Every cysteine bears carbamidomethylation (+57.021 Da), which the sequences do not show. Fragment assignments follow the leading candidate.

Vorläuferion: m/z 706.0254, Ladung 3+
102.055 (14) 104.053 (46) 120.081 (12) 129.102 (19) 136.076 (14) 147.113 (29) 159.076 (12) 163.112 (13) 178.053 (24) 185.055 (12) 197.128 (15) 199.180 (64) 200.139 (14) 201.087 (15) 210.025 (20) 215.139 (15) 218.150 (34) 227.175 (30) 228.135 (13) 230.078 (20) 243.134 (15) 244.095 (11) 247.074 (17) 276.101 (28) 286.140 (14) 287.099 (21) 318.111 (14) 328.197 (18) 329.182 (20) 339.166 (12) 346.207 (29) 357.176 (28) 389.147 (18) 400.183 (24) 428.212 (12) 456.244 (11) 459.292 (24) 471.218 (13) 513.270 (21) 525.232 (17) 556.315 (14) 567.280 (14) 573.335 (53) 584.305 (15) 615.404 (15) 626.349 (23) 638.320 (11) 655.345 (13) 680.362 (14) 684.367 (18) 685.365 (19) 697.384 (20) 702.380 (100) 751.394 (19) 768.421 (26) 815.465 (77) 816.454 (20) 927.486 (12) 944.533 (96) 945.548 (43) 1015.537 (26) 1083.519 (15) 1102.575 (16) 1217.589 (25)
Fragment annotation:
  102.055 immonium E
  104.053 immonium M
  129.102 y1-H2O
  147.113 y1
  159.076 internal SA
  199.180 a2
  200.139 y2-H2O
  201.087 internal AE
  215.139 internal EL-CO
  218.150 y2
  227.175 b2
  228.135 internal IN
  230.078 internal ND
  243.134 internal EL
  244.095 internal EN
  247.074 internal MD
  286.140 internal DGL
  287.099 internal NDG
  318.111 internal AMD
  328.197 y3-H2O
  329.182 y3-NH3
  339.166 internal LEN-H2O
  346.207 y3
  357.176 internal LEN
  389.147 internal AAMD
  400.183 internal INDG
  456.244 b4
  459.292 y4
  513.270 b5
  556.315 y5-NH3
  573.335 y5
  626.349 b6
  680.362 b7-NH3
  684.367 y6-H2O
  697.384 b7
  702.380 y6
  751.394 b8-NH3
  768.421 b8
  815.465 y7
  927.486 y8-NH3
  1015.537 y9
  1083.519 b11-H2O
  1102.575 y10
  1217.589 y11
Peptide candidates:
- IINDGLAAMDSAELENLQAK (confidence 0.99)
PTMs: none
Molecular formula: C89H150N24O33S
Calculated mass: 2115.0518 Da
Matched intensity: 72%
Backbone bonds with an ion: 16 of 19
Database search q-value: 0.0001
Precursor neutral mass: 2115.054 Da
Stretches of unproven order: N3-D4, A12-E13

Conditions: Digestion was done with trypsin. Instrument: Q Exactive (fragmentation by HCD).